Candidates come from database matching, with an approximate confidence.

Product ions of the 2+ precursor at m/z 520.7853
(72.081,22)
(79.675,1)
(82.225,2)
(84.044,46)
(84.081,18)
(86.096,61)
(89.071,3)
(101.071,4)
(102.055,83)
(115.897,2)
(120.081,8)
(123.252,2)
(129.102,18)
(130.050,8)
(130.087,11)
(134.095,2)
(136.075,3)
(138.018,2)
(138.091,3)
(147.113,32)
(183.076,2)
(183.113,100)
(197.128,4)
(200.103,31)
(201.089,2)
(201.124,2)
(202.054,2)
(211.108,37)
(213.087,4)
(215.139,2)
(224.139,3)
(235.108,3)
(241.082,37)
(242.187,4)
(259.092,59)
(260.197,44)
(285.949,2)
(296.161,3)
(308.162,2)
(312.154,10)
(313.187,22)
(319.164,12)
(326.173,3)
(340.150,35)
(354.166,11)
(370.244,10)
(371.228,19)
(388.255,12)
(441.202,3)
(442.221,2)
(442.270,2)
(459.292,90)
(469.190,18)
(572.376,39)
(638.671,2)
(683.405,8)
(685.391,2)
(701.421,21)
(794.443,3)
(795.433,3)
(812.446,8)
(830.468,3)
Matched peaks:
72.081  imm V
84.044  a1
84.081  imm K-NH3
86.096  imm L/I
101.071  imm Q
102.055  imm E
129.102  y1-H2O
130.087  y1-NH3
147.113  y1
183.113  a2
200.103  AQ internal
211.108  b2
241.082  EE-H2O internal
242.187  y2-H2O
259.092  EE internal
260.197  y2
312.154  a3
313.187  IAQ internal
340.150  b3
370.244  y3-H2O
371.228  y3-NH3
388.255  y3
442.270  y4-NH3
459.292  y4
469.190  b4
572.376  y5
683.405  y6-H2O
701.421  y6
812.446  y7-H2O
830.468  y7
Best candidate: [Gln->pyro-Glu]-QVEEIAQLK - near certain, 99%
Mods: cyclisation to pyroglutamate on the N-terminus
Formula: C46H77N11O16
Theoretical neutral mass: 1039.5550 Da
Mass error: +1.0 ppm
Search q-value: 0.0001
Species: Helicobacter pylori
Measured neutral mass: 1039.556 Da

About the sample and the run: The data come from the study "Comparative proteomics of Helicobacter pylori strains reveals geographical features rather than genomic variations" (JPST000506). The sample: organism: Helicobacter pylori. Protease used: trypsin.